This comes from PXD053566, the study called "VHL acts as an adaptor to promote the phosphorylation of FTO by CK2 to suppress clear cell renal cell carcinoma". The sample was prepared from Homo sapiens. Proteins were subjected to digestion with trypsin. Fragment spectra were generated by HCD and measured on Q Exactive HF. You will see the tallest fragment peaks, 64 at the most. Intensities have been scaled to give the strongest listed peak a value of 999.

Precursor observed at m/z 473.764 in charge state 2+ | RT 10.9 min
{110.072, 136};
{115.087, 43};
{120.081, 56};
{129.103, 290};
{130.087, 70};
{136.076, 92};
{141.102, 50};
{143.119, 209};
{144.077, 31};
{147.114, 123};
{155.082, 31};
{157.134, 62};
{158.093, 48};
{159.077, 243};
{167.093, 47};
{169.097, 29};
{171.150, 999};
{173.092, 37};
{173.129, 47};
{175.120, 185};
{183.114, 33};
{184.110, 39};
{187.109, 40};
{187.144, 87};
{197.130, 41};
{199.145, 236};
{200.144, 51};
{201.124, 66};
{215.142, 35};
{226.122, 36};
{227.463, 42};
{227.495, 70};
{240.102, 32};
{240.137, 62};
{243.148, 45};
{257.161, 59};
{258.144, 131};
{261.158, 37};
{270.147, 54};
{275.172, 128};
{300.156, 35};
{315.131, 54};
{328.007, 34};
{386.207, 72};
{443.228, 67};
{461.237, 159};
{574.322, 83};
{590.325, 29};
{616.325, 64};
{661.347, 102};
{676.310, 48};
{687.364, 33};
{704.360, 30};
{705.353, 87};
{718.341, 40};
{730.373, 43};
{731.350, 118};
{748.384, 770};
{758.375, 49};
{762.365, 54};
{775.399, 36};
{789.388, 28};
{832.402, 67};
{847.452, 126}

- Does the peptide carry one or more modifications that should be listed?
  Yes - carbamidomethylation on E6.

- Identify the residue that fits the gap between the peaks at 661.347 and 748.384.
  Peak-to-peak difference 87.037; matches serine (S), residue mass 87.032.

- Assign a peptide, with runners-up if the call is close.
  VVSSIE(cam)QK
Probability: 90%

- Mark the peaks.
  y(1)-H2O (129.103); y(1)-NH3 (130.087); y(1) (147.114); internal VS-H2O (169.097); a(2) (171.150); internal SI-CO (173.129); internal SI-H2O (183.114); internal VS (187.109); b(2) (199.145); internal SI (201.124); y(2)-H2O (257.161); y(2)-NH3 (258.144); y(2) (275.172); internal IE(cam) (300.156); internal E(cam)Q (315.131); y(3)-H2O (443.228); y(3) (461.237); y(4) (574.322); y(5) (661.347); y(6)-H2O (730.373); y(6)-NH3 (731.350); y(6) (748.384); y(7) (847.452)

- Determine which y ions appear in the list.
  y1, y2, y3, y4, y5, y6 and y7.

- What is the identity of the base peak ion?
  The signal at m/z 171.150 corresponds to a(2), namely the first 2 residues (VV), charge 1+, minus CO.